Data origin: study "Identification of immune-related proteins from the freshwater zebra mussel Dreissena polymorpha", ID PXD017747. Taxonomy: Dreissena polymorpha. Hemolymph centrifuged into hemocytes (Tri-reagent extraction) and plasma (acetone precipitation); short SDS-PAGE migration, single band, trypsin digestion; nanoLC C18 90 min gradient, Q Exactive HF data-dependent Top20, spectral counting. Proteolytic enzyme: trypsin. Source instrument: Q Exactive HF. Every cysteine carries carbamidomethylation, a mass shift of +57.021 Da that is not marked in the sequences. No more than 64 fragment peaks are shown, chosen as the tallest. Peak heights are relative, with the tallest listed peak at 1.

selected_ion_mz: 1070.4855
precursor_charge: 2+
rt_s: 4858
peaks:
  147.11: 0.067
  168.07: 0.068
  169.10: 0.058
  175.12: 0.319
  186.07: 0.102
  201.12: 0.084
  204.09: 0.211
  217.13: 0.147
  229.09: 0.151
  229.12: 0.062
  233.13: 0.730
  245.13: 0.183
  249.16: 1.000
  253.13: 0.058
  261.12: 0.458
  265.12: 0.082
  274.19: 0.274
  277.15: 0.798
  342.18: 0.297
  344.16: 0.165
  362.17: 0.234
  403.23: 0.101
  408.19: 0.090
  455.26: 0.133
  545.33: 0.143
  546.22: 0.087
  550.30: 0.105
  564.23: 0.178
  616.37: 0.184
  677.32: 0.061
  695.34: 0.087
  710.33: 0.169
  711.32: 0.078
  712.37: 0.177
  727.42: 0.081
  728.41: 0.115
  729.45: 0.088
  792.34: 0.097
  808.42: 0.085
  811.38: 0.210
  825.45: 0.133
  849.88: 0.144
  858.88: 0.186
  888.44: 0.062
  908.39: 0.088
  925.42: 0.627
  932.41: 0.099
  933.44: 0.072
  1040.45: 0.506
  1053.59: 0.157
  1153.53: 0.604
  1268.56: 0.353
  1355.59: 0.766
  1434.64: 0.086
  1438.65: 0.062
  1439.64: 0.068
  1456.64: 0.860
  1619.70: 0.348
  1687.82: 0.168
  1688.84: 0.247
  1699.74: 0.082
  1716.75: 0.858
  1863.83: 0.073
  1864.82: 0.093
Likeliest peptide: LYFPYTSDLDNTCFEVR
Confidence: very high, 99%
Elemental formula: C97H138N22O31S; Calculated mass: 2138.9619 Da; Precursor mass error: -2.6 ppm; Cleavages seen: 15 of 16; Stretches of unproven order: L1-Y2
Marked peaks: a2 at 249.16, y12 at 1456.64, y14 at 1716.75, b2 at 277.15, y11 at 1355.59, internal PY-CO at 233.13, y7 at 925.42, y9 at 1153.53, y8 at 1040.45, internal PY at 261.12, y10 at 1268.56, y13 at 1619.70, y1 at 175.12, y2 at 274.19, internal PYT at 362.17, y6 at 811.38, y14 2+ at 858.88, internal FP at 245.13, internal PYTSD at 564.23, y5 at 710.33, internal PYT-H2O at 344.16, internal FP-CO at 217.13, y14-H2O 2+ at 849.88, y4 at 550.30, y3 at 403.23, y15 2+ at 932.41, internal YFP at 408.19, y7-NH3 at 908.39, internal DL-CO at 201.12, y14-NH3 at 1699.74, internal YT at 265.12, y15 at 1863.83, internal DL at 229.12